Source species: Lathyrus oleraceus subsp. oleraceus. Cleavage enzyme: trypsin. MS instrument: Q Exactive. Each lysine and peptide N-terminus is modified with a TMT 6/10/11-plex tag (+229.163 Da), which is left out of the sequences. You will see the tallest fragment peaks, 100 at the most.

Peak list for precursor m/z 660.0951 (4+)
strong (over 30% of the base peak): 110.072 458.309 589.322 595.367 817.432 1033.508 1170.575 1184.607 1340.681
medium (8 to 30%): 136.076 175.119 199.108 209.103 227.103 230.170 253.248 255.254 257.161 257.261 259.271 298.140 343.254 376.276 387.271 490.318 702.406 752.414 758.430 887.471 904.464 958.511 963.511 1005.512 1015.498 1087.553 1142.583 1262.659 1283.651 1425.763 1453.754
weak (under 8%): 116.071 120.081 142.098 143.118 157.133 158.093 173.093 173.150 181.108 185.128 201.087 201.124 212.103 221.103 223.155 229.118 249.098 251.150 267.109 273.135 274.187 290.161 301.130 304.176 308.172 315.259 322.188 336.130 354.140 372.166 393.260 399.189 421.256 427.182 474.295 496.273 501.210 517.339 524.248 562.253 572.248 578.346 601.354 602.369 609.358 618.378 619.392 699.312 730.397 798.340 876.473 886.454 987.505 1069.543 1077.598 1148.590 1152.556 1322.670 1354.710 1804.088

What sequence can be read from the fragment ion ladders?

Taking the precursor at m/z 660.0951 with its charge of 4+, we get a neutral mass of 2636.351 Da.

y ladder as read from the C-terminus, with water plus a proton (19.018) as the base:
y1 175.119: +156.101 = R
y2 274.187: +99.068 = V
y3 387.271: +113.084 = L/I
y4 458.309: +71.038 = A
y5 595.367: +137.058 = H
y6 758.430: +163.063 = Y
y7 887.471: +129.041 = E
y8 958.511: +71.040 = A
y9 1087.553: +129.042 = E
y10 1184.607: +97.054 = P
y12 1354.710: +170.103 = a gap that may be A + V, or G + L/I (this step gives no order)
From the last y ion to the intact peptide (MH+): 1282.65 = a gap that this step does not resolve

b ions: N-terminus first, starting mass one proton (1.007):
b1 343.254: +342.247 = L/I with the terminal +229.16
b2 474.295: +131.041 = M
b3 589.322: +115.027 = D
b4 702.406: +113.084 = L/I
b5 817.432: +115.026 = D
b6 904.464: +87.032 = S
b7 1033.508: +129.044 = E
b8 1170.575: +137.067 = H
b9 1283.651: +113.076 = L/I
b10 1340.681: +57.030 = G
b11 1453.754: +113.073 = L/I

The peptide assignment is LMDIDSEHLGIPEAEYHAIVR, for which the calculated mass is 2636.347 Da. The ladders do not distinguish L from I.

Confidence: high
What each peak is:
- y1, 175.119
- y2, 274.187
- y3, 387.271
- y4, 458.309
- y5, 595.367
- y6, 758.430
- y7, 887.471
- y8, 958.511
- y9, 1087.553
- y10, 1184.607
- y12, 1354.710
- b1, 343.254
- b2, 474.295
- b3, 589.322
- b4, 702.406
- b5, 817.432
- b6, 904.464
- b7, 1033.508
- b8, 1170.575
- b9, 1283.651
- b10, 1340.681
- b11, 1453.754
- y1-NH3, 158.093
- y2-NH3, 257.161
- y5-NH3, 578.346
- y9-H2O, 1069.543
- b6-H2O, 886.454
- b7-H2O, 1015.498
- b8-H2O, 1152.556
- b10-H2O, 1322.670
- a1, 315.259
- a6, 876.473
- a7, 1005.512
- a11, 1425.763
- int(AI-CO), 157.133
- int(EA-CO), 173.093
- int(HA-CO), 181.108
- int(AI), 185.128
- int(PE-CO), 199.108
- int(EA), 201.087
- int(DI-CO), 201.124
- int(HA), 209.103
- int(HL-CO), 223.155
- int(PE), 227.103
- int(DI), 229.118
- int(EH-H2O), 249.098
- int(HL), 251.150
- int(EH), 267.109
- int(YH-CO), 273.135
- int(PEA), 298.140
- int(YH), 301.130
- int(HLG), 308.172
- int(HAI), 322.188
- int(SEH-H2O), 336.130
- int(SEH), 354.140
- int(YHA), 372.166
- int(HLGI), 421.256
- int(PEAE), 427.182
- int(AEYH), 501.210
- immonium H, 110.072
- immonium Y, 136.076
- whole tag, 230.170